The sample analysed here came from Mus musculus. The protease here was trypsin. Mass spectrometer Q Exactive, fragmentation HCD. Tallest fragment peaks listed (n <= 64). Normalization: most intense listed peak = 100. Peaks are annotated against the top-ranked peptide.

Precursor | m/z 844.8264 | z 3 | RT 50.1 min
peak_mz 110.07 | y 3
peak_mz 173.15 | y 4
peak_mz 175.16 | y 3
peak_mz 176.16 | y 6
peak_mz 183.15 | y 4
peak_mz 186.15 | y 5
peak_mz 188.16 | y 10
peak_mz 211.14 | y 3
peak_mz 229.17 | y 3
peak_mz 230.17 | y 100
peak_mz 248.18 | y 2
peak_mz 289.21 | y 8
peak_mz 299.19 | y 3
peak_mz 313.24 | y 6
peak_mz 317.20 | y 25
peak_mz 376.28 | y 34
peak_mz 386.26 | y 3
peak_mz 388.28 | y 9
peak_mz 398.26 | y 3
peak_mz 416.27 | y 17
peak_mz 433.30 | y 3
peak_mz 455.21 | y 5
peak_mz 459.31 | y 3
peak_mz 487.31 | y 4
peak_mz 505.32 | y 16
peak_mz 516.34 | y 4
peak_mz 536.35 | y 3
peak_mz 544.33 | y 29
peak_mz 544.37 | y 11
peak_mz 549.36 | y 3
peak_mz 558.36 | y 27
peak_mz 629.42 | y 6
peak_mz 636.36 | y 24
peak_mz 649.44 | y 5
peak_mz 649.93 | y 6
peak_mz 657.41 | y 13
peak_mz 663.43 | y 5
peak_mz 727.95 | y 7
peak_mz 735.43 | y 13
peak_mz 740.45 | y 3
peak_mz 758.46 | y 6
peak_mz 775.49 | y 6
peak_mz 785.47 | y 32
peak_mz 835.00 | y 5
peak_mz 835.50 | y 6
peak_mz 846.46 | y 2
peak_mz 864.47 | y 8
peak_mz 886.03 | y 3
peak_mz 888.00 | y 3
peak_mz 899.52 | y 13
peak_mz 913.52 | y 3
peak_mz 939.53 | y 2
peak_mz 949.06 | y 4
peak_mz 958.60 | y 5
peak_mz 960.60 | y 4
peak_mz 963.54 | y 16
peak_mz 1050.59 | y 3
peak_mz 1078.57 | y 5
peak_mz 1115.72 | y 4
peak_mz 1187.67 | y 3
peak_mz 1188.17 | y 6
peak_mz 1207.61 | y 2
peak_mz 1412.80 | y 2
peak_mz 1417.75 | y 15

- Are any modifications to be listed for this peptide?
  Yes. Reportable: a TMT 6/10/11-plex tag on the N-terminus, a TMT 6/10/11-plex tag on K6 and a TMT 6/10/11-plex tag on K16.

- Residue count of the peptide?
  Number of residues: 16.

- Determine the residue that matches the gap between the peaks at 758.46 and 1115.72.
  For a gap of 357.26, the match is lysine (K) with a TMT 6/10/11-plex tag, with residue mass 357.26.

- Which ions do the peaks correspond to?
  376.28 y1 | 505.32 y2 | 636.36 y3 | 735.43 y4 | 864.47 y5 | 963.54 y6 | 1078.57 y7 | 1207.61 y8 | 1417.75 y10 | 888.00 y11^2 | 317.20 b1 | 416.27 b2 | 544.33 b3 | 657.41 b4 | 758.46 b5 | 1115.72 b6 | 558.36 b6^2 | 663.43 b8^2 | 727.95 b9^2 | 785.47 b10^2 | 835.00 b11^2 | 899.52 b12^2 | 949.06 b13^2 | 487.31 y2-18 | 846.46 y5-18 | 1050.59 y14-17^2 | 398.26 b2-18 | 740.45 b5-18 | 549.36 b6-18^2 | 289.21 a1 | 388.28 a2 | 516.34 a3 | 629.42 a4 | 183.15 internal PL-28 | 211.14 internal PL | 455.21 internal PLED | 459.31 internal TK(tmt) | 230.17 cleaved tag | 835.50 b11^2 isotope

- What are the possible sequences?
  (tmt)-SVQITK(tmt)PLEDVEVMEK(tmt) (confidence 99%)

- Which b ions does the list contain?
  b1, b2, b3, b4, b5, b6, b8, b9, b10, b11, b12 and b13.

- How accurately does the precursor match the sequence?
  That is an error of +3.3 ppm, since the calculated m/z is 844.8236.

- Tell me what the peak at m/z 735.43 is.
  The ion y4 accounts for m/z 735.43: the last 4 residues (VMEK), charge 1+.

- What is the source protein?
  non-specific serine/threonine protein kinase (Obscn, J9JIB2), residues 48 to 63.